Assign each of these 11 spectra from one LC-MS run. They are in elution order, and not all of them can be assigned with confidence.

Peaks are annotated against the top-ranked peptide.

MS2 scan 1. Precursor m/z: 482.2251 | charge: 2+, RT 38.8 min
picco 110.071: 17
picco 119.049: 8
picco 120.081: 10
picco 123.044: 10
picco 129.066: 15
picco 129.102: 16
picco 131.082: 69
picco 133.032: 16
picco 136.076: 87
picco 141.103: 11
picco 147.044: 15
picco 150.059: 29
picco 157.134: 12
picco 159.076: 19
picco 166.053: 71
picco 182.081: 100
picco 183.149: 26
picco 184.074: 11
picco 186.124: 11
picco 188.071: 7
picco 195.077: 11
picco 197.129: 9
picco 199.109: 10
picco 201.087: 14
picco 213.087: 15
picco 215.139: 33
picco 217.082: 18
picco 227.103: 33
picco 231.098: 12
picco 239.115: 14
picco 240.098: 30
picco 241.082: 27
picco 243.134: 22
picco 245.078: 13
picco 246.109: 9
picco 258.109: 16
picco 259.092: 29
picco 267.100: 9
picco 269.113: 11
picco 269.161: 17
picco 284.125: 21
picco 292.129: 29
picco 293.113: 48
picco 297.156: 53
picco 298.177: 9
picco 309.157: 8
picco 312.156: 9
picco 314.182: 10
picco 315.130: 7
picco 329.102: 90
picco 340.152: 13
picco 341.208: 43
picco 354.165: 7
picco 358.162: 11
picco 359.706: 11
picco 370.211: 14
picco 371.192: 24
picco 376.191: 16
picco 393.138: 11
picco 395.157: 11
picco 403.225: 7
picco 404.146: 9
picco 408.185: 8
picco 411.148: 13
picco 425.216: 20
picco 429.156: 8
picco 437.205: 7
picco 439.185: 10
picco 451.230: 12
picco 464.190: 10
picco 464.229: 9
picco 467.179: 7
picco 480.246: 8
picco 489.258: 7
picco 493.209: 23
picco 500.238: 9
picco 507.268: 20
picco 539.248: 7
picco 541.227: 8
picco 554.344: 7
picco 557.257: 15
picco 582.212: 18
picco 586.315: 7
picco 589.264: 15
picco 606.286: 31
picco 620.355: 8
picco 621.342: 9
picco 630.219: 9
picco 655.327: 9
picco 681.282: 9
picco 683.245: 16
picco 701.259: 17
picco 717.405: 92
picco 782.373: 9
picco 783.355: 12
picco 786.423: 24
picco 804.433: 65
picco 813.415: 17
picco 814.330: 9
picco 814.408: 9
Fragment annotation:
| m/z | ion |
|---|---|
| 182.08 | y1 |
| 136.08 | Y immonium |
| 293.11 | y2-NH3 |
| 606.29 | y5 |
| 292.13 | y2-H2O |
| 259.09 | b2 |
| 241.08 | b2-H2O |
| 589.26 | y5-NH3 |
| 340.15 | b3-H2O |
| 231.10 | a2 |
| 358.16 | b3 |
| 782.37 | b7 |
| 437.21 | b4-H2O |
Best candidate: EEVPAQQY [0.55]
Neutral mass: 962.436 Da

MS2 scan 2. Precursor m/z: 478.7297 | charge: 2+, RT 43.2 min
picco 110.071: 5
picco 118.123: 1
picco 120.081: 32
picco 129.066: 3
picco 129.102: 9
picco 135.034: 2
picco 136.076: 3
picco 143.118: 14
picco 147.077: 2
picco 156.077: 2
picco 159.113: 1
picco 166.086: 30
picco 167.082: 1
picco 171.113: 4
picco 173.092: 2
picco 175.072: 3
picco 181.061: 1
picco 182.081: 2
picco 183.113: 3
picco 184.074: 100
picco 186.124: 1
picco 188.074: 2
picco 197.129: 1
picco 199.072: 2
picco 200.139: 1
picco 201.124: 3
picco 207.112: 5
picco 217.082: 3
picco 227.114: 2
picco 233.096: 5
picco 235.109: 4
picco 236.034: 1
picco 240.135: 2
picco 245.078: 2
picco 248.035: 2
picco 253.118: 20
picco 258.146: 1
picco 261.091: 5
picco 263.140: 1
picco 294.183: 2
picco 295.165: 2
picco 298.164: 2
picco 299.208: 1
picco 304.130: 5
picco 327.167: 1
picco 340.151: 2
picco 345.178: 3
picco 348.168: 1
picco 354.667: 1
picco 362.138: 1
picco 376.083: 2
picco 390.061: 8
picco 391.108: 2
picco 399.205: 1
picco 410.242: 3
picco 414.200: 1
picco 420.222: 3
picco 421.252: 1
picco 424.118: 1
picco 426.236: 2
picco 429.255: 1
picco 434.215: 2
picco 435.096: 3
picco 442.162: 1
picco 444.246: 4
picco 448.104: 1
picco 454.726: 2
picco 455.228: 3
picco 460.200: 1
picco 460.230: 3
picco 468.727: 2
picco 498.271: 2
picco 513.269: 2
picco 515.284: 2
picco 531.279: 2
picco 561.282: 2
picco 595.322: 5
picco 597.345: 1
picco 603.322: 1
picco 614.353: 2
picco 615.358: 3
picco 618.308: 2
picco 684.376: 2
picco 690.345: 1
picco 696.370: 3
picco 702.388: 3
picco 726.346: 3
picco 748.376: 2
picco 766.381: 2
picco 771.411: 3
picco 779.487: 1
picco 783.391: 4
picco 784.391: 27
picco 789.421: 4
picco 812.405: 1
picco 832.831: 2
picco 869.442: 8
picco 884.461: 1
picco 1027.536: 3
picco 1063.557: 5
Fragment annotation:
| m/z | ion |
|---|---|
| 595.32 | y6 |
| 110.07 | H immonium |
| 233.10 | a2 |
| 261.09 | b2 |
| 696.37 | y7 |
| 227.11 | y2 |
| 498.27 | y5 |
| 156.08 | y1 |
| 298.16 | y6^2+ |
| 362.14 | b3 |
Best candidate: METPSIAAH [0.90]
Modifications: none
Precursor error: +1.6 ppm
Species: Homo sapiens
Neutral mass: 955.445 Da
Stretches of unproven order: M1-E2, S5-A7
Another precursor seems to contribute: AVKESVSSF, 2+, precursor 477.25. Ions: y1 166.09, b2 171.11, y2 253.12, b3 299.21, y3 340.15, b5 515.28, b6 614.35, y7 783.39

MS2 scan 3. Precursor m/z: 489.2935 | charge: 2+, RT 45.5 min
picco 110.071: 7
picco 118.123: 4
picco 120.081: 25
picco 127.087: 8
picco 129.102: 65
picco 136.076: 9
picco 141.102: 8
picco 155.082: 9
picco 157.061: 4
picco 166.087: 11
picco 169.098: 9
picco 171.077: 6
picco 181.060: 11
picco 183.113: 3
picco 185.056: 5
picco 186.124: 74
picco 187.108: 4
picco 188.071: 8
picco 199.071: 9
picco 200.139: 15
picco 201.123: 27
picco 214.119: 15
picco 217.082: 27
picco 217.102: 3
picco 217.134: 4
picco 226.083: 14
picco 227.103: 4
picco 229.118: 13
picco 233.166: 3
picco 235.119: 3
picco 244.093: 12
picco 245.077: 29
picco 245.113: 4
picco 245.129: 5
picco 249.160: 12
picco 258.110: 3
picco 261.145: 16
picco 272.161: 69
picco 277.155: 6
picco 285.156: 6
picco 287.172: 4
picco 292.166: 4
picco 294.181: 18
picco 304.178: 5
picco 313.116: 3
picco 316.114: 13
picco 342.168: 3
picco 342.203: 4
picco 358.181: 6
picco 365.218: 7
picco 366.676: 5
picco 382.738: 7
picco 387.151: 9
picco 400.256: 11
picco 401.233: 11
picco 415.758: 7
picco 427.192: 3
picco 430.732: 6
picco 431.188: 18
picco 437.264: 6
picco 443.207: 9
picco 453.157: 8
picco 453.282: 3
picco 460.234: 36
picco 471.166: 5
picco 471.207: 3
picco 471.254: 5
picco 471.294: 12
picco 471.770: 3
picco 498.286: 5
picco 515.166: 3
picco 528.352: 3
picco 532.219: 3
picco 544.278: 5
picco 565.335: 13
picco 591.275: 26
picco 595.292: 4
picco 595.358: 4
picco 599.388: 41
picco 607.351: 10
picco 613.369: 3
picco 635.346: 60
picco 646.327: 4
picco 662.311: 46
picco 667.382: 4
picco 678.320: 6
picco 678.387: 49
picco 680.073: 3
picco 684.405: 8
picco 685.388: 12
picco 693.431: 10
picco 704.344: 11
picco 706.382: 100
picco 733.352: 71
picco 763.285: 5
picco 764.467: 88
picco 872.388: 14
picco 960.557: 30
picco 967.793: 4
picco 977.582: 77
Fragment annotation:
| m/z | ion |
|---|---|
| 764.47 | y7 |
| 977.58 | precursor |
| 186.12 | a2 |
| 120.08 | F immonium |
| 294.18 | y2 |
| 214.12 | b2 |
| 565.34 | y5 |
| 166.09 | y1 |
| 693.43 | y6 |
| 684.41 | b7 |
| 365.22 | y3 |
| 382.74 | y7^2+ |
| 285.16 | b3 |
| 277.16 | y2-NH3 |
| 595.36 | b6-H2O |
| 667.38 | b7-NH3 |
| 613.37 | b6 |
Best candidate: NVAKSIAKF [0.99]
Modifications: none
Precursor error: +1.9 ppm
Species: Homo sapiens
Neutral mass: 976.572 Da
Stretches of unproven order: N1-V2, S5-I6
Another precursor seems to contribute: RMLPHAPGV, 2+, precursor 489.27. Ions: y3 272.16, b3 401.23, b4 498.29, b5 635.35, b6 706.38

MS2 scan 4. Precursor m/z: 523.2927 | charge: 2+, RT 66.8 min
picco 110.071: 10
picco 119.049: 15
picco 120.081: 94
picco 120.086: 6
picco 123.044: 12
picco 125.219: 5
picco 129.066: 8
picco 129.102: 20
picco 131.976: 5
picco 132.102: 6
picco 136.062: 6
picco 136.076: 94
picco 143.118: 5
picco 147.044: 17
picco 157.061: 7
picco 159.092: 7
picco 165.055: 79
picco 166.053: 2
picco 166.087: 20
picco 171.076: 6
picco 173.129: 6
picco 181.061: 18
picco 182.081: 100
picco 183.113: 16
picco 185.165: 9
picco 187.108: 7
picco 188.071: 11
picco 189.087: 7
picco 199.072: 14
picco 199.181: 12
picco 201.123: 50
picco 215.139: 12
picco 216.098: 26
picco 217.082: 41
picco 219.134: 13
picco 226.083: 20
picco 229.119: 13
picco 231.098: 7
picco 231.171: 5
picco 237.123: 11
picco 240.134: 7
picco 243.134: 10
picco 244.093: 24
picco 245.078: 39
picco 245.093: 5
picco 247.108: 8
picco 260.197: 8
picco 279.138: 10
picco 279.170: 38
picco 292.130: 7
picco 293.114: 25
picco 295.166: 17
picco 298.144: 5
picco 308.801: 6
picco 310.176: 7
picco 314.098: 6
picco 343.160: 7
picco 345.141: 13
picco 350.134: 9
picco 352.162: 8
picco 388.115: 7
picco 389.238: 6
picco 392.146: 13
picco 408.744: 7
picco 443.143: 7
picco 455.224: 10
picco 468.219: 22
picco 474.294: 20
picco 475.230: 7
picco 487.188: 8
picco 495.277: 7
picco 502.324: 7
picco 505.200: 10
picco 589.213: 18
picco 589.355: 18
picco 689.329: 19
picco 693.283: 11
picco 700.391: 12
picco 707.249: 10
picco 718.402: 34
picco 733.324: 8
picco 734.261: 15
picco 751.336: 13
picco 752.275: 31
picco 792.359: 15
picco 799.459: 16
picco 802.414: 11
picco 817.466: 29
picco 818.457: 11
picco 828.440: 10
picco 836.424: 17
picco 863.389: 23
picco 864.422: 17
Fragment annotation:
| m/z | ion |
|---|---|
| 201.12 | a2 |
| 718.40 | y6 |
| 817.47 | y7 |
| 589.36 | y5 |
| 799.46 | y7-H2O |
| 229.12 | b2 |
| 700.39 | y6-H2O |
| 260.20 | y2 |
| 502.32 | y4 |
| 310.18 | b3-H2O |
| 389.24 | y3 |
| 132.10 | y1 |
Best candidate: EVVESIEKI [0.90]
Modifications: none
Precursor error: +0.5 ppm
Species: Homo sapiens
Neutral mass: 1044.571 Da
Stretches of unproven order: E1-V2

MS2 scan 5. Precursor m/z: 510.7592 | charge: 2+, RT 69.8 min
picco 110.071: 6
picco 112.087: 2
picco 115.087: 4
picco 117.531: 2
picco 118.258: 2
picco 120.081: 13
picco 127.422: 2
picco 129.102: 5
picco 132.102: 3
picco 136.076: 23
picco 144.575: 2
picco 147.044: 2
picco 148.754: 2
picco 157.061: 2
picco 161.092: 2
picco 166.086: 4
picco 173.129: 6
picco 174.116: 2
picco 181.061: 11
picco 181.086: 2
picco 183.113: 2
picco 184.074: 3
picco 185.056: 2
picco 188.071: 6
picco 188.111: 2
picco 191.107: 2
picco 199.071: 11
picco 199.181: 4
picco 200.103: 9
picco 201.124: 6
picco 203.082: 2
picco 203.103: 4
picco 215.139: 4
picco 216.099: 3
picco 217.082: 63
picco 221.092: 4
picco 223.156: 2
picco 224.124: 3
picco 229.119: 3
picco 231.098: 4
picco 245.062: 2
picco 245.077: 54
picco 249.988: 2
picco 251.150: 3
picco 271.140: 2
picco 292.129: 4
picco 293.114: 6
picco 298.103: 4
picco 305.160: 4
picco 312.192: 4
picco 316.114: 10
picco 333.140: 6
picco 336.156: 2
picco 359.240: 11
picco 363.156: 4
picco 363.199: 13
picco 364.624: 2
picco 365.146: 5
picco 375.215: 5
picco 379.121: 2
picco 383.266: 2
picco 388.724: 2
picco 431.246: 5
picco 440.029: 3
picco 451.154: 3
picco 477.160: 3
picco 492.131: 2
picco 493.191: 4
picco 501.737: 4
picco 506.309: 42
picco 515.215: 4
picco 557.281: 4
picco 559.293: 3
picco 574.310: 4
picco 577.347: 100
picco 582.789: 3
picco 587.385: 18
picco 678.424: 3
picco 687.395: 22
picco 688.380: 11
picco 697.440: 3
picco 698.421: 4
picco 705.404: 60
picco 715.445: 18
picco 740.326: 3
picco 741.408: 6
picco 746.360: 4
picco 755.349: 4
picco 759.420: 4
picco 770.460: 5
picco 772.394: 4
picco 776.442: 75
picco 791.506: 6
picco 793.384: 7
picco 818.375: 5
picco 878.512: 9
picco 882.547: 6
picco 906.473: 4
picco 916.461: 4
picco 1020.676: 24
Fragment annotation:
| m/z | ion |
|---|---|
| 577.35 | y5 |
| 776.44 | y7 |
| 217.08 | a2 |
| 705.40 | y6 |
| 245.08 | b2 |
| 506.31 | y4 |
| 120.08 | F immonium |
| 359.24 | y3 |
| 688.38 | y6-NH3 |
| 316.11 | b3 |
| 200.10 | internal AQ |
| 375.22 | internal AFR |
| 818.38 | b7 |
| 759.42 | y7-NH3 |
| 515.22 | b5 |
| 298.10 | b3-H2O |
| 132.10 | y1 |
| 271.14 | internal AQA |
| 388.72 | y7^2+ |
| 112.09 | R-NH3 immonium |
Best candidate: DEAQAFRAL [0.99]
Modifications: none
Precursor error: +0.2 ppm
Species: Homo sapiens
Neutral mass: 1019.504 Da
Stretches of unproven order: D1-E2

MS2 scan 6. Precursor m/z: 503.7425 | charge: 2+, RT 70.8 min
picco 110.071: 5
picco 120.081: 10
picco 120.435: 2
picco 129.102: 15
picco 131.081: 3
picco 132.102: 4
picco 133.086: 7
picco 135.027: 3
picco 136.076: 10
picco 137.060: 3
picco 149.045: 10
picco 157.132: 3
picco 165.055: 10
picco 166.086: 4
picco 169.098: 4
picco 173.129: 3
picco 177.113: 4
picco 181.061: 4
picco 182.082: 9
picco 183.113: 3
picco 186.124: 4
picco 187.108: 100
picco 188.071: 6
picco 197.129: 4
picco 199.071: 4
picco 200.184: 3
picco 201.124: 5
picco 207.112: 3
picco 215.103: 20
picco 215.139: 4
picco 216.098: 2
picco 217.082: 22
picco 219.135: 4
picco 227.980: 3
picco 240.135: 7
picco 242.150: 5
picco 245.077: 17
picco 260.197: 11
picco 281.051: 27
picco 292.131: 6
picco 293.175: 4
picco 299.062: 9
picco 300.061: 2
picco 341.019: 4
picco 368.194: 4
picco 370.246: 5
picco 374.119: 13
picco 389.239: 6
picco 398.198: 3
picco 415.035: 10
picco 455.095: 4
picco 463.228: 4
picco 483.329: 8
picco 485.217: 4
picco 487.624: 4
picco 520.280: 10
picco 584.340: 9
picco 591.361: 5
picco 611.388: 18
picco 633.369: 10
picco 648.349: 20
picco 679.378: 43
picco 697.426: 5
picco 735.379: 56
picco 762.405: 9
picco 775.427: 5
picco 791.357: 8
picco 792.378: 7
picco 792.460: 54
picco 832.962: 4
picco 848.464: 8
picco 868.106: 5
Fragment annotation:
| m/z | ion |
|---|---|
| 217.08 | a2 |
| 245.08 | b2 |
| 374.12 | b3 |
| 260.20 | y2 |
| 633.37 | y5 |
| 520.28 | y4 |
| 762.41 | y6 |
| 389.24 | y3 |
| 132.10 | y1 |
Best candidate: DEEIMEKL [0.90]
Modifications: none
Precursor error: +1.6 ppm
Species: Homo sapiens
Neutral mass: 1005.470 Da
Stretches of unproven order: D1-E2
Another precursor seems to contribute: DVIGKALQY, 2+, precursor 503.78. Ions: y1 182.08, b2 215.10, b6 584.34, y6 679.38, b7 697.43, y7 792.46

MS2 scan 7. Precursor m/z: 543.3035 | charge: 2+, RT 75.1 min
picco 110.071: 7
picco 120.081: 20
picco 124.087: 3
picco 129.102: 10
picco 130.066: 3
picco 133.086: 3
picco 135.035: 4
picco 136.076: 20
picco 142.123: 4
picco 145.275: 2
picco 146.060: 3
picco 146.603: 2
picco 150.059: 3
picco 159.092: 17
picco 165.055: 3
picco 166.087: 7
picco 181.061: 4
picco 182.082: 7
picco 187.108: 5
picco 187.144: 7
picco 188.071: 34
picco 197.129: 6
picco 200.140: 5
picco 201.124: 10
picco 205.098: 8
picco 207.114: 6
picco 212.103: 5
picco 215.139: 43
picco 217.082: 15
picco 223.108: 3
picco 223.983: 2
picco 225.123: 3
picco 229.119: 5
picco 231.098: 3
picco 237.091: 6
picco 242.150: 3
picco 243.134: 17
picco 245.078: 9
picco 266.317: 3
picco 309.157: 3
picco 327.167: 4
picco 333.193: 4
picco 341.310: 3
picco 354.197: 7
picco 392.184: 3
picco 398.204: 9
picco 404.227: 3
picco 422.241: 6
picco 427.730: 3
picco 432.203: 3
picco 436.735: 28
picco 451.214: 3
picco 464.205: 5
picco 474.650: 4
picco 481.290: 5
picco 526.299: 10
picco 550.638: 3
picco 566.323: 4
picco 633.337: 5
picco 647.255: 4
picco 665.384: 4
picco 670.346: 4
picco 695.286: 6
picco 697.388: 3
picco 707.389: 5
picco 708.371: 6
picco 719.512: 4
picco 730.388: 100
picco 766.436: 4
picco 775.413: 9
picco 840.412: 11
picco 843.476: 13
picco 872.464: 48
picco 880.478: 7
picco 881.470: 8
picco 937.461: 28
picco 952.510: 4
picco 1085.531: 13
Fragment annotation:
| m/z | ion |
|---|---|
| 730.39 | y6 |
| 215.14 | a2 |
| 159.09 | W immonium |
| 243.13 | b2 |
| 843.48 | y7 |
| 526.30 | internal PTQAK |
| 398.20 | internal PTQA |
| 205.10 | y1 |
| 422.24 | y7^2+ |
| 633.34 | y5 |
| 333.19 | y2 |
| 327.17 | internal PTQ |
| 225.12 | b2-H2O |
| 404.23 | y3 |
| 309.16 | internal PTQ-H2O |
Best candidate: EIIPTQAKW [0.99]
Modifications: none
Precursor error: +0.7 ppm
Species: Homo sapiens
Neutral mass: 1084.592 Da
Stretches of unproven order: E1-I2, T5-Q6

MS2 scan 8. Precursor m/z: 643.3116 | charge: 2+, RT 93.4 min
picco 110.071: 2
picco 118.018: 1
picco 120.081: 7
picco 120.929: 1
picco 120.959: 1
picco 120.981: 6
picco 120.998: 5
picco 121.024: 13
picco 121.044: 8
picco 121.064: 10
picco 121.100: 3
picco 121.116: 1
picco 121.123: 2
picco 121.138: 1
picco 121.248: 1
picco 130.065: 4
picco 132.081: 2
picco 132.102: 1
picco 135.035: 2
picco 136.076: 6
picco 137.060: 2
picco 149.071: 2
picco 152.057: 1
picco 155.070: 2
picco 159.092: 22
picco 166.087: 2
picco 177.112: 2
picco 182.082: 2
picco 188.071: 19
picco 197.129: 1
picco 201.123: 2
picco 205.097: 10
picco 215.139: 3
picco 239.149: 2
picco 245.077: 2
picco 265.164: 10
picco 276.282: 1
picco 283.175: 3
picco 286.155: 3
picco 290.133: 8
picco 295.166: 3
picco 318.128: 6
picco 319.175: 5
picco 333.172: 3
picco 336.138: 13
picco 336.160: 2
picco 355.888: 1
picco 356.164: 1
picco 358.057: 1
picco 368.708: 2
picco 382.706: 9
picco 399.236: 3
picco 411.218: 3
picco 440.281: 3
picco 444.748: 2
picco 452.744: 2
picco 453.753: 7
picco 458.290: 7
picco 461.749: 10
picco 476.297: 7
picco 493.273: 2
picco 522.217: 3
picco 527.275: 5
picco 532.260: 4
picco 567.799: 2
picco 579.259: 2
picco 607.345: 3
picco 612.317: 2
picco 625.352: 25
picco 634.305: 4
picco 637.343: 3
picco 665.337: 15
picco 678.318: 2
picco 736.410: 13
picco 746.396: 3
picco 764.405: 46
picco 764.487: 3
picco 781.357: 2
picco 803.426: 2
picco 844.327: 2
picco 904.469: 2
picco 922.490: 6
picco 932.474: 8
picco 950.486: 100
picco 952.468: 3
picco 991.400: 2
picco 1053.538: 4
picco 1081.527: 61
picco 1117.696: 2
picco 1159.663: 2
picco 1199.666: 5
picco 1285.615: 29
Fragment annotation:
| m/z | ion |
|---|---|
| 950.49 | b7 |
| 1081.53 | b8 |
| 764.41 | b6 |
| 1285.62 | precursor |
| 159.09 | W immonium |
| 665.34 | b5 |
| 336.14 | y2 |
| 736.41 | a6 |
| 205.10 | y1 |
| 382.71 | b6^2+ |
| 932.47 | b7-H2O |
| 318.13 | y2-H2O |
| 922.49 | a7 |
| 634.31 | precursor-H2O^2+ |
| 532.26 | b8-H2O^2+ |
| 1053.54 | a8 |
| 333.17 | b5^2+ |
| 286.16 | internal VW |
| 746.40 | b6-H2O |
| 522.22 | y3 |
| 637.34 | a5 |
| 215.14 | a2 |
| 399.24 | b3 |
| 110.07 | H immonium |
Best candidate: ELREHVWMW [0.99]
Modifications: none
Precursor error: +1.0 ppm
Species: Homo sapiens
Neutral mass: 1284.609 Da
Stretches of unproven order: E1-R3, E4-H5

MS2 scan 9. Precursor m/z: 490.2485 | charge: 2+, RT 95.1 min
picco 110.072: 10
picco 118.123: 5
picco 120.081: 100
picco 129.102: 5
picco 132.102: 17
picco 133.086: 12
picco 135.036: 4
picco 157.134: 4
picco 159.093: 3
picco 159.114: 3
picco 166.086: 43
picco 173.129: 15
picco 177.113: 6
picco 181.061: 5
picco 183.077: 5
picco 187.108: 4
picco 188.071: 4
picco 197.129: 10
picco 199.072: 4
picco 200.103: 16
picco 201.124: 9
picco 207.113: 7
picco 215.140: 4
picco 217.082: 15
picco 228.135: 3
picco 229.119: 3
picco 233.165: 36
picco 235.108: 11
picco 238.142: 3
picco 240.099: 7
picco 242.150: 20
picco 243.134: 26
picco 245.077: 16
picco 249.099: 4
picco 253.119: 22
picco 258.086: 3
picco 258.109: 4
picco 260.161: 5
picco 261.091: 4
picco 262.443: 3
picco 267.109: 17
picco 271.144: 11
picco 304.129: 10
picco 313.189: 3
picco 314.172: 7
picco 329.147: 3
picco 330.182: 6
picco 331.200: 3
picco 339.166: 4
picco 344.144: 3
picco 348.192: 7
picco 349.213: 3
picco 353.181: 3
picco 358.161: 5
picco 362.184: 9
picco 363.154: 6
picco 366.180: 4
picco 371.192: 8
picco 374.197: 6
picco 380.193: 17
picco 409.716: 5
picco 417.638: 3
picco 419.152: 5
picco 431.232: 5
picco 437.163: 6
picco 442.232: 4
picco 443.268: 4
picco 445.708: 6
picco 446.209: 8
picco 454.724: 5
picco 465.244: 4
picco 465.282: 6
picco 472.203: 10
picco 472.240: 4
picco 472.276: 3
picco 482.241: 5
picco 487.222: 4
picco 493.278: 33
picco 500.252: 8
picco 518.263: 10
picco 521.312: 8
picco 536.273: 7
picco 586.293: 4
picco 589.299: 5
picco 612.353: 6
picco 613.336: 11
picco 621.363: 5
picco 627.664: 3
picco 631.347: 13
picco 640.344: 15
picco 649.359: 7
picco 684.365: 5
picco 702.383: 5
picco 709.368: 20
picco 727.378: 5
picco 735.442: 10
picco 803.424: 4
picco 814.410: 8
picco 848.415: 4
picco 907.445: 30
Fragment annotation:
| m/z | ion |
|---|---|
| 120.08 | F immonium |
| 166.09 | y1 |
| 493.28 | b4 |
| 253.12 | y2 |
| 709.37 | b6-H2O |
| 380.19 | b3 |
| 267.11 | b2 |
| 640.34 | b5 |
| 235.11 | y2-H2O |
| 110.07 | H immonium |
| 362.18 | b3-H2O |
| 814.41 | b7 |
| 348.19 | internal IFS |
| 612.35 | a5 |
| 465.28 | a4 |
| 330.18 | internal IFS-H2O |
| 727.38 | b6 |
| 487.22 | y4 |
| 249.10 | b2-H2O |
Best candidate: HELIFSSF [0.99]
Modifications: none
Precursor error: +1.4 ppm
Species: Homo sapiens
Neutral mass: 978.482 Da
Stretches of unproven order: H1-E2

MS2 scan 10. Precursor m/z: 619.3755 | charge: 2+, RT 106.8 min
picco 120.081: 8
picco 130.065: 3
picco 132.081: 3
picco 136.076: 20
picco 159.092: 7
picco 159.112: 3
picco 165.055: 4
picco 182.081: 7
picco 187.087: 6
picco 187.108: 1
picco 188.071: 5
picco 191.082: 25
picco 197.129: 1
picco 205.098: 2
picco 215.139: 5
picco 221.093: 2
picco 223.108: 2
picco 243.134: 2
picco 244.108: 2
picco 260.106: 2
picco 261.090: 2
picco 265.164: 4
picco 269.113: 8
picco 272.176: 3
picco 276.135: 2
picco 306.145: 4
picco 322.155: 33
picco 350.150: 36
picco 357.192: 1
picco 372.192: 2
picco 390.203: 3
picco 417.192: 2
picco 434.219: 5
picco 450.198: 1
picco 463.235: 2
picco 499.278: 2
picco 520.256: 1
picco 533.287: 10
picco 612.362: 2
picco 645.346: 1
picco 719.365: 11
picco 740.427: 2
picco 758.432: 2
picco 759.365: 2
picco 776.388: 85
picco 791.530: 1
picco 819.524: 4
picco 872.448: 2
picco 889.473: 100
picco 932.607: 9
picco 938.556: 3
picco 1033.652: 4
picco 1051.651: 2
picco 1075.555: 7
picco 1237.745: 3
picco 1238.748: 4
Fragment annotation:
| m/z | ion |
|---|---|
| 932.61 | b8 |
| 159.09 | W immonium |
| 187.09 | y1-H2O |
| 819.52 | b7 |
| 1033.65 | b9 |
| 306.15 | y2 |
| 1238.75 | precursor isotope |
| 1237.75 | precursor |
| 938.56 | y7 |
| 159.11 | a2 |
| 205.10 | y1 |
| 1051.65 | y8 |
| 791.53 | a7 |
| 187.11 | b2 |
Best candidate: SVLHRLLLTW [0.90]
Modifications: none
Precursor error: +1.8 ppm
Species: Homo sapiens
Neutral mass: 1236.736 Da
Stretches of unproven order: S1-V2, H4-L7
Another precursor seems to contribute: YWIGWVRQM, 2+, precursor 619.81. Ions: b2 350.15, y3 434.22, b3 463.24, b4 520.26, y4 533.29, y5 719.37, y6 776.39, y7 889.47, y8 1075.56

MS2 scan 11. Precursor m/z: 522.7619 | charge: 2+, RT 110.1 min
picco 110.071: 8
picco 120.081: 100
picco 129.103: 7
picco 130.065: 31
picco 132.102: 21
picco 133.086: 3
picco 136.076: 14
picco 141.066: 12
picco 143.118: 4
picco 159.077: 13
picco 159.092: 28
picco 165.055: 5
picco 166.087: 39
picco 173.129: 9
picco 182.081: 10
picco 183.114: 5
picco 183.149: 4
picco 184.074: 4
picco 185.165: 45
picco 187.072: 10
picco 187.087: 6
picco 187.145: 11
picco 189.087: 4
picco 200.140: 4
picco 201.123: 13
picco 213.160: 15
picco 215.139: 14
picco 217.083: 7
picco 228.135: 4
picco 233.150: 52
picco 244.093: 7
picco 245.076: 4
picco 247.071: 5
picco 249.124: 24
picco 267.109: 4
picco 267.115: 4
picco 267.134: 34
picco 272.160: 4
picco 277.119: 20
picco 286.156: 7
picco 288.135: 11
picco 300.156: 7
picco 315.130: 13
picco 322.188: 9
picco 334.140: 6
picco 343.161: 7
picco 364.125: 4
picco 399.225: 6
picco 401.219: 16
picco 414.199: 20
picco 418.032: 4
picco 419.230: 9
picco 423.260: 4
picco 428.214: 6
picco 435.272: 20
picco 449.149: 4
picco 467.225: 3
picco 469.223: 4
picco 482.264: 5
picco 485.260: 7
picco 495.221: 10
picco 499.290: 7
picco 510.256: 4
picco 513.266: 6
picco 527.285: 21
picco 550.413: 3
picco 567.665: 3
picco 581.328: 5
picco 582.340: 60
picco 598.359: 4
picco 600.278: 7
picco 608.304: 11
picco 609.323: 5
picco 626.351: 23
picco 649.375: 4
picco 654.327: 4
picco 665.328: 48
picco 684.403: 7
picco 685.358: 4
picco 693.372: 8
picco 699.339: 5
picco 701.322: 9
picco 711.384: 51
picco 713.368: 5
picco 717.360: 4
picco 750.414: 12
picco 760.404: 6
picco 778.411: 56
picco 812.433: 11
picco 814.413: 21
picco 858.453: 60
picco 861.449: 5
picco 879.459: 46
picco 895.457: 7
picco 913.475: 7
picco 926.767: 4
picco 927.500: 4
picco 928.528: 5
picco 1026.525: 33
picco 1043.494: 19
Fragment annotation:
| m/z | ion |
|---|---|
| 120.08 | F immonium |
| 582.34 | y4 |
| 858.45 | y6 |
| 711.38 | y5 |
| 166.09 | y1 |
| 435.27 | y3 |
| 159.08 | a2 |
| 187.07 | b2 |
| 322.19 | y2 |
| 693.37 | y5-H2O |
| 334.14 | b3 |
Best candidate: GEFEFIRF [0.99]
Modifications: none
Precursor error: +1.5 ppm
Species: Homo sapiens
Neutral mass: 1043.509 Da
Stretches of unproven order: G1-E2
Another precursor seems to contribute: HEDLLGLTF, 2+, precursor 522.77. Ions: b2 267.11, y2 267.13, b4 495.22, b5 608.30, b6 665.33, b7 778.41, b8 879.46

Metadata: Sample species: Homo sapiens. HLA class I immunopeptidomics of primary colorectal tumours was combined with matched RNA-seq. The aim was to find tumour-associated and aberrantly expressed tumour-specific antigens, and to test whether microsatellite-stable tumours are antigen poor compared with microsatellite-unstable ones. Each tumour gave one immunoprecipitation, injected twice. Sample details: material: primary tumor tissue (large intestine); clinical group: colorectal adenocarcinoma; extract: HLA class I peptides (W6/32 immunoprecipitation). A protease was not used on the sample before the peptides were measured. The mass spectrometer was Orbitrap Ascend.